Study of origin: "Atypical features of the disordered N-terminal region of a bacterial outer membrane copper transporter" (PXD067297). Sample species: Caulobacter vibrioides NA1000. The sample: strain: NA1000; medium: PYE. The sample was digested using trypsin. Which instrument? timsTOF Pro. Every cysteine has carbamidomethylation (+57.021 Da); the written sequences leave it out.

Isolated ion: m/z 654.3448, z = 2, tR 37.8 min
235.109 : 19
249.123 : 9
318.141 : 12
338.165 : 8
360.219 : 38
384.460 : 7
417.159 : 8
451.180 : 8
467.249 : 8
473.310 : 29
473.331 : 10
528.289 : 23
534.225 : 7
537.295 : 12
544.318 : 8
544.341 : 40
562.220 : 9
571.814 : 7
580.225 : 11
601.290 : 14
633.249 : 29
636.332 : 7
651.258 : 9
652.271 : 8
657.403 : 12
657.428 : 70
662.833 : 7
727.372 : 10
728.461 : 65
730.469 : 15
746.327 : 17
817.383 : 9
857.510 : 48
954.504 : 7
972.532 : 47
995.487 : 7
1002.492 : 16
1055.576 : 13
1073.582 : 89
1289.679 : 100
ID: SFTDEALAINVK
Reliability: almost certain
Modifications: none; Calculated mass: 1306.6769 Da; Mass error: -1.4 ppm; Bonds covered: 8 of 11; From protein: Large ribosomal subunit protein uL1 (rplA, B8H0P3); Measured neutral mass: 1306.675 Da
What each peak is: {"360.219": "y3+", "473.310": "y4+", "544.341": "y5+", "657.428": "y6+", "728.461": "y7+", "857.510": "y8+", "972.532": "y9+", "1073.582": "y10+", "537.295": "y10++", "235.109": "b2+", "451.180": "b4+", "580.225": "b5+", "651.258": "b6+", "1055.576": "y10-H2O+", "528.289": "y10-H2O++", "318.141": "b3-H2O+", "562.220": "b5-H2O+", "633.249": "b6-H2O+", "746.327": "b7-H2O+", "817.383": "b8-H2O+", "249.123": "internal FT", "417.159": "internal TDEA"}